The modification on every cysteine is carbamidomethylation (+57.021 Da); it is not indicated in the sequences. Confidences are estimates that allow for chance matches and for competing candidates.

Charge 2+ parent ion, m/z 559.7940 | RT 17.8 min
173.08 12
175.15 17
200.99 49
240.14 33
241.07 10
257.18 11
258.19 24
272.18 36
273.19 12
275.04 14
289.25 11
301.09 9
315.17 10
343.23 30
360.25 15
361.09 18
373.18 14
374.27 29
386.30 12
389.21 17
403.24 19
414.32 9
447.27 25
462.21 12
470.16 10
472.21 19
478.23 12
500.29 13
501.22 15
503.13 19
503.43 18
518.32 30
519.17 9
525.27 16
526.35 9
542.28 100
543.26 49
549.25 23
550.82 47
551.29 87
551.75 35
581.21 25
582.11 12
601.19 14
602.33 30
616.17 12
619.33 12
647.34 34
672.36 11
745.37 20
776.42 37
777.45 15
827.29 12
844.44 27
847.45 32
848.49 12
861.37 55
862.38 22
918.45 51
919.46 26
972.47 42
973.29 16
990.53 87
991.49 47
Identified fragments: 240.14 b2-H2O+, 257.18 y2-H2O+, 258.19 b2+, 275.04 y2+, 374.27 y3+, 389.21 b3+, 500.29 b4-NH3+, 503.43 y4+, 551.29 p-H2O++, 602.33 y5+, 745.37 b6+, 844.44 b7+, 861.37 y7+, 862.38 y7+ isotope, 972.47 b8+, 973.29 b8+ isotope, 990.53 y8+, 991.49 y8+ isotope
Candidate sequences:
1. KEMQVEVQK	99%
PTMs: none
Chemical formula: C47H83N13O16S
Calculated mass: 1117.5801 Da
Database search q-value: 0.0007
Protein match: V-type proton ATPase subunit E (AB1Y20_000141, A0AB34K799)
Taxon: Prymnesium parvum

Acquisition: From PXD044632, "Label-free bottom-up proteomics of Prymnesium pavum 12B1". The sample originates from Prymnesium parvum. Digested with trypsin. Data were collected with CID fragmentation on Orbitrap Fusion. The fragment scans are low resolution (about ±0.5 m/z).